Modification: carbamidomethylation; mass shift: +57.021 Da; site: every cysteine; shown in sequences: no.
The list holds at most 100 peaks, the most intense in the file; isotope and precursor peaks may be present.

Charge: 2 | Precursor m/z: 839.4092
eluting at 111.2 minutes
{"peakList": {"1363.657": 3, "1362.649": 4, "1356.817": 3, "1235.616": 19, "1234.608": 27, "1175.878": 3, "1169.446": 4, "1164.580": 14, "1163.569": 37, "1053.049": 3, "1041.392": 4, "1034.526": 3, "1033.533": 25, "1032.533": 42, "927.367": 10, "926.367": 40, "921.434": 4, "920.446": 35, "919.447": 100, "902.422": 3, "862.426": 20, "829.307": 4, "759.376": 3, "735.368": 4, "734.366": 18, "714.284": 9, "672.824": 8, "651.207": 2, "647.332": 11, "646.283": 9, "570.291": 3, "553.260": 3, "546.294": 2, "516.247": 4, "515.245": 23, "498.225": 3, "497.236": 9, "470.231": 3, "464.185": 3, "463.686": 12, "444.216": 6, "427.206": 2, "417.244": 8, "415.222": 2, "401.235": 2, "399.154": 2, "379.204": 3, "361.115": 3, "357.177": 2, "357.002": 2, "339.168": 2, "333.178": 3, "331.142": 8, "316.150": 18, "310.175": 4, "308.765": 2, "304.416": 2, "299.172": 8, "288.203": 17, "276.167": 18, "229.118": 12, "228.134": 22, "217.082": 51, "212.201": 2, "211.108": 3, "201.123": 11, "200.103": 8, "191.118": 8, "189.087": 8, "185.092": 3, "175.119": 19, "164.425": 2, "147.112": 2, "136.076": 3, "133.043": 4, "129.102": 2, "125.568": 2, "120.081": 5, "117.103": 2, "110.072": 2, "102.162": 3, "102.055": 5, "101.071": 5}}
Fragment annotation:
m/z 101.07: immonium Q
m/z 102.06: immonium E
m/z 175.12: y1
m/z 189.09: a2
m/z 200.10: QA internal
m/z 201.12: EV-CO internal
m/z 211.11: EV-H2O internal
m/z 217.08: b2
m/z 228.13: VQ internal
m/z 229.12: EV internal
m/z 288.20: y2
m/z 299.17: VQA internal
m/z 316.15: b3
m/z 331.14: QAM internal
m/z 339.17: EVQ-H2O internal
m/z 357.18: EVQ internal
m/z 417.24: y3
m/z 497.24: b5-H2O
m/z 498.23: b5-NH3
m/z 515.25: b5
m/z 516.25: b5 13C
m/z 546.29: y4
m/z 646.28: b6
m/z 647.33: y5
m/z 672.82: y12-H2O^2
m/z 734.37: y6
m/z 735.37: y6 13C
m/z 759.38: b7
m/z 862.43: y7
m/z 902.42: y8-NH3
m/z 919.45: y8
m/z 920.45: y8 13C
m/z 1032.53: y9
m/z 1033.53: y9 13C
m/z 1163.57: y10
m/z 1164.58: y10 13C
m/z 1234.61: y11
m/z 1235.62: y11 13C
Possible peptides:
#1 SEVQAMLGQSTEELR 99%
PTMs: none; Calculated monoisotopic mass: 1676.8039 Da; Share of listed intensity explained: 74%; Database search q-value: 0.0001; Protein's organism: Macaca mulatta; Precursor neutral mass: 1676.804 Da

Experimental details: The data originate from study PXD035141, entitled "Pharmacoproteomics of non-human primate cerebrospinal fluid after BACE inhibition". Organism: Macaca mulatta. The sample: material: cerebrospinal fluid. Cleavage enzyme: trypsin. Spectra were acquired by HCD fragmentation; the instrument was Q Exactive.